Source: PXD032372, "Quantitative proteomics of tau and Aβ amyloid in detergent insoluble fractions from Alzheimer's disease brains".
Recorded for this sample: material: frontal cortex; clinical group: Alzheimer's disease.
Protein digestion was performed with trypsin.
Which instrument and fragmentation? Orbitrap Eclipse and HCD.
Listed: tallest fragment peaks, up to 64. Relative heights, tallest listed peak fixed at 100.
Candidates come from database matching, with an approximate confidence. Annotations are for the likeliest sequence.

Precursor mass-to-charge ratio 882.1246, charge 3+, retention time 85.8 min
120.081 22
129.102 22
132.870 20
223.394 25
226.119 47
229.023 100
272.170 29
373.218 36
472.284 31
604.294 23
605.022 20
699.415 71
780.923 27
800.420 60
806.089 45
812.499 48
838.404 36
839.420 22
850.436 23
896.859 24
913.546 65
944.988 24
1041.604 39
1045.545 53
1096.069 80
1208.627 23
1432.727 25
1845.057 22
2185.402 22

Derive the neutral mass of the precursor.
Applying (m/z − 1.00728) × 3 yields 2643.352 Da.

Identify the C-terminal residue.
R, that is, arginine.

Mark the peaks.
y2: 272.170
y3: 373.218
y4: 472.284
y6: 699.415
y7: 812.499
y8: 913.546
y9: 1041.604
y12: 1432.727
y13++: 780.923
y18++: 1045.545
y19++: 1096.069
y21++: 1208.627
y21+++: 806.089
internal PQ: 226.119
Imm-F: 120.081

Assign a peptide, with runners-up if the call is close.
{"LDPQTNSSQIKDEFQTLNIVTPR": "very strong"}